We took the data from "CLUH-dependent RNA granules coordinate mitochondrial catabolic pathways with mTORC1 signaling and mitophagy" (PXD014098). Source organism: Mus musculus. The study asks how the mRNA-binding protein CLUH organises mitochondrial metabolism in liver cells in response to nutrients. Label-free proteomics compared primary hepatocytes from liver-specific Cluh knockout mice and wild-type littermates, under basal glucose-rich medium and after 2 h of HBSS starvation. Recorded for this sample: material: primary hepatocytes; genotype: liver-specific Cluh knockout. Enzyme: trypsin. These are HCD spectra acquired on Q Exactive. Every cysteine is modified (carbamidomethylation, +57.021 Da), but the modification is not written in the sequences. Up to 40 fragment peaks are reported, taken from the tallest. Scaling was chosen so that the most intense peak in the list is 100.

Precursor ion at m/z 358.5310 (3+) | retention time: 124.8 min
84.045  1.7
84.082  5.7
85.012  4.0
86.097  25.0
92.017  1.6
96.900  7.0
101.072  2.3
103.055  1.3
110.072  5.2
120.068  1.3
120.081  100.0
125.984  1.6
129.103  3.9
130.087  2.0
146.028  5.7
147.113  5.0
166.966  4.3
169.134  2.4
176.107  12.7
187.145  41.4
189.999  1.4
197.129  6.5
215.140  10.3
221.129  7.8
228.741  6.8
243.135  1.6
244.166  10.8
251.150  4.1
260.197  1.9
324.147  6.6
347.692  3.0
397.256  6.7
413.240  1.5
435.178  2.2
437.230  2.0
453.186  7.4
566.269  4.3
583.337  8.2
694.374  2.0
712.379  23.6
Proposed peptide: FTIEWHLK - very high
PTMs: none
Molecular formula: C53H76N12O12
Calculated monoisotopic mass: 1072.5706 Da
Precursor error: +0.6 ppm
Intensity explained: 81%
Source protein: Transmembrane protein 87B (Tmem87b, Q8BKU8)
Position in protein: 87-94
Neutral mass: 1072.571 Da
What each peak is: imm E-H2O = 84.045, imm K-NH3 = 84.082, imm L/I = 86.097, imm H = 110.072, imm F = 120.081, y_1-H2O = 129.103, y_1-NH3 = 130.087, y_1 = 147.113, internal TI-CO = 187.145, internal TI-H2O = 197.129, internal TI = 215.140, a_2 = 221.129, internal IE = 243.135, internal HL = 251.150, y_2 = 260.197, internal WH = 324.147, y_5-H2O++ = 347.692, y_3 = 397.256, y_6++ = 413.240, internal EWH-H2O = 435.178, internal WHL = 437.230, internal EWH = 453.186, y_4 = 583.337, y_5-H2O = 694.374, y_5 = 712.379